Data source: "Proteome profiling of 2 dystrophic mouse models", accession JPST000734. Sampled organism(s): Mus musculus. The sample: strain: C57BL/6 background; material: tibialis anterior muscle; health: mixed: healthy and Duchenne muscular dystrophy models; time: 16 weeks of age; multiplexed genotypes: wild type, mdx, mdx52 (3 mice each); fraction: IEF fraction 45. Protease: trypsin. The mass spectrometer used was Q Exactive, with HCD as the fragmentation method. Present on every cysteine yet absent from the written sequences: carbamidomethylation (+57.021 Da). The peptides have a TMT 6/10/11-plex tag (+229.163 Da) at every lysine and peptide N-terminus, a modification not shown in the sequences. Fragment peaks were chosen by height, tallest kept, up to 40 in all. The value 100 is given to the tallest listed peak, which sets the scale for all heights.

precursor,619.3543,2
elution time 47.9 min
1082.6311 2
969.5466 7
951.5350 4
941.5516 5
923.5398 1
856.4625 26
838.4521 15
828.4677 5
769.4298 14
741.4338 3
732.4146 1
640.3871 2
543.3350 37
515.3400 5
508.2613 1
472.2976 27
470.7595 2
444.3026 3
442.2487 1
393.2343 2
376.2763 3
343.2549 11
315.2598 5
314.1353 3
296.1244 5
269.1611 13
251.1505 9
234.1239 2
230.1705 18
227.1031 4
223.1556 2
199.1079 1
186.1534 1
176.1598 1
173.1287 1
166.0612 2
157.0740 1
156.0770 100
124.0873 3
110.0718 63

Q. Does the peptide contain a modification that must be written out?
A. No modification to report.

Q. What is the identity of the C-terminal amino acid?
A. The residue is histidine (H).

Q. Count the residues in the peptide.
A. Residues: 9.

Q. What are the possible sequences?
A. LEAPESILH
Match probability: 0.99

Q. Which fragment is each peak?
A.
110.07  imm. H
156.08  y1
199.11  internal PE-CO
227.10  internal PE
230.17  cleaved tag
251.15  y2-H2O
269.16  y2
296.12  internal PES-H2O
314.14  internal PES
315.26  a1
343.25  b1
444.30  a2
472.30  b2
515.34  a3
543.34  b3
640.39  b4
741.43  a5
769.43  b5
828.47  a6
838.45  b6-H2O
856.46  b6
941.55  a7
951.54  b7-H2O
969.55  b7
1082.63  b8

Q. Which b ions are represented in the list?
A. b1, b2, b3, b4, b5, b6, b7 and b8.